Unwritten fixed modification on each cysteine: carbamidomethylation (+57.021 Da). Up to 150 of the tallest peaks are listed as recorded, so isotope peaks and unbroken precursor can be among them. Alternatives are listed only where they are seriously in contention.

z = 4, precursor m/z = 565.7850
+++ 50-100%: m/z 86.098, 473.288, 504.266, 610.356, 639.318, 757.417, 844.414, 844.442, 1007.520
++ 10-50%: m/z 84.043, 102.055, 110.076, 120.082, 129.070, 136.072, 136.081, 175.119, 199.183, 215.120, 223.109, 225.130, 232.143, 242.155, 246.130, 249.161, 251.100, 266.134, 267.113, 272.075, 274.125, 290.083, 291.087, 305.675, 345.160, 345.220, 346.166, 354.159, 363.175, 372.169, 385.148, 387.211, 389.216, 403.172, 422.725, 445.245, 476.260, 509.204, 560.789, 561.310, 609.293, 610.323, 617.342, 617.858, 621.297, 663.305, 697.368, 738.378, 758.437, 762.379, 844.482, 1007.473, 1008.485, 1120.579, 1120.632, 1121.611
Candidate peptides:
  LQFSYVECLLYSFHQLGR | 99%
Chemical formula: C105H154N26O28S; Calculated mass: 2259.1147 Da; Share of listed intensity explained: 55%; Backbone bonds with an ion: 16 of 17; Observed mass: 2259.111 Da; Stretches of unproven order: L1-Q2
Annotated peaks: 84.043 = imm E-H2O, 86.098 = imm L/I, 102.055 = imm E, 120.082 = imm F, 175.119 = y1, 232.143 = y2, 242.155 = b2, 246.130 = CL-CO internal, 274.125 = CL internal, 290.083 = EC internal, 305.675 = y5²⁺, 345.220 = y3, 354.159 = SFH-H2O internal, 372.169 = SFH internal, 389.216 = b3, 422.725 = y7²⁺, 473.288 = y4, 476.260 = b4, 504.266 = y8²⁺, 560.789 = y9²⁺, 617.342 = y10²⁺, 621.297 = b5-H2O, 639.318 = b5, 697.368 = y11²⁺, 738.378 = b6, 757.417 = y6, 844.442 = y7, 1007.520 = y8, 1120.579 = y9

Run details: Species of origin: Homo sapiens. Tryptic peptides from 4 µg cell lysate, injected onto 2 m monolithic silica C18 capillary column (100 µm i.d.), 8 h gradient at 500 nL/min, TripleTOF 5600. Sample conditions: material: induced pluripotent stem cells; strain: 32R1-P32. Protease for the digest: trypsin. The data come from TripleTOF 5600.